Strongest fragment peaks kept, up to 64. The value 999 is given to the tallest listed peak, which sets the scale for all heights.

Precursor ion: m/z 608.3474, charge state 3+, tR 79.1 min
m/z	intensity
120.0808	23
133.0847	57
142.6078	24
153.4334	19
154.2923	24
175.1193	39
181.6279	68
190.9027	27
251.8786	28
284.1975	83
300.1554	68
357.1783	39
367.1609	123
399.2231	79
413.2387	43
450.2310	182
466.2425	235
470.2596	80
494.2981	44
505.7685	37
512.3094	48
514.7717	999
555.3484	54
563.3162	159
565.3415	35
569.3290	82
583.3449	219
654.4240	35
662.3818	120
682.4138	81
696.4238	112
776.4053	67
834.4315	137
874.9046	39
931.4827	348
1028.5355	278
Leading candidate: LGLIDALVPPGDVLSTSR
Match confidence: 0.99
Modifications: none | Chemical formula: C81H139N21O26 | Precursor mass error: +0.2 ppm | Order not fixed by the main ion series: L1-L3, I4-D5, G11-D12, S15-S17
Fragment ions: [(514.7717, "y10^2"), (931.4827, "y9"), (1028.5355, "y10"), (466.2425, "y9^2"), (583.3449, "b6"), (450.2310, "y4"), (563.3162, "y5"), (834.4315, "y8"), (367.1609, "int. PPGD"), (662.3818, "y6"), (696.4238, "b7"), (284.1975, "b3"), (399.2231, "int. GLID"), (300.1554, "int. IDA"), (555.3484, "a6"), (512.3094, "b5"), (494.2981, "b5-18"), (413.2387, "int. LIDA"), (175.1193, "y1"), (505.7685, "y10-18^2"), (565.3415, "b6-18")]

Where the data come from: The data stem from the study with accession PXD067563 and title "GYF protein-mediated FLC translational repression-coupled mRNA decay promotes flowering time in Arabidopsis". Taxon: Arabidopsis thaliana. Experimental condition: material: seedlings; time: 1 week old; genotype: wild type; treatment: GFP-Trap pull-down; extract: GFP-Trap immunoprecipitate, on-bead digest. Proteins were proteolysed with trypsin. Peptides were fragmented with HCD and the spectra were recorded on Orbitrap Eclipse.